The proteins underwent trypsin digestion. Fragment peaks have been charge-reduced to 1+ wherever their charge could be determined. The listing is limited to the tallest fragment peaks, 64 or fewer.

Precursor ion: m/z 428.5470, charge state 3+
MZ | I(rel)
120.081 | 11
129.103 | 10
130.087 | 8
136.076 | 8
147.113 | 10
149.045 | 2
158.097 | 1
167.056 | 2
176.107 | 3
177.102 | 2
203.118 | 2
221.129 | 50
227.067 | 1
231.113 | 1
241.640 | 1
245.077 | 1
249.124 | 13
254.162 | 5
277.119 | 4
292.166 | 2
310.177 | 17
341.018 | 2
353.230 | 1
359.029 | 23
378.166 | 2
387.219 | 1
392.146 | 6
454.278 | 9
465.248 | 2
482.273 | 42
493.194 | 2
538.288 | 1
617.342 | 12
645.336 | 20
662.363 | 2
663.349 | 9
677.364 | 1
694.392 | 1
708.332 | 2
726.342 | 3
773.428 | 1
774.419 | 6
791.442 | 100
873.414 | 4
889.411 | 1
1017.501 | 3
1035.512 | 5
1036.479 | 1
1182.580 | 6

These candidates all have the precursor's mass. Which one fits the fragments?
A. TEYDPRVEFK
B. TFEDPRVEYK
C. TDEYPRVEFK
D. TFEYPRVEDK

Answer: B (TFEDPRVEYK). Ion matches (b and y): 2 for A, 10 for B, 2 for C and 5 for D.

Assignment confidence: 99%
Peak labels:
791.442  y6
221.129  a2
482.273  int PRVE
645.336  int PRVEY
310.177  y2
249.124  b2
120.081  imm(F)
129.103  y1-H2O
147.113  y1
136.076  imm(Y)
130.087  y1-NH3
1182.580  y9
774.419  y6-NH3
392.146  int FED
1035.512  y8
254.162  int PR
277.119  int FE
1017.501  y8-H2O
292.166  y2-H2O
493.194  b4
378.166  b3
227.067  int ED-H2O
353.230  int PRV
387.219  y6-H2O²⁺
538.288  y4
245.077  int ED
694.392  y5
773.428  y6-H2O
231.113  b2-H2O
677.364  y5-NH3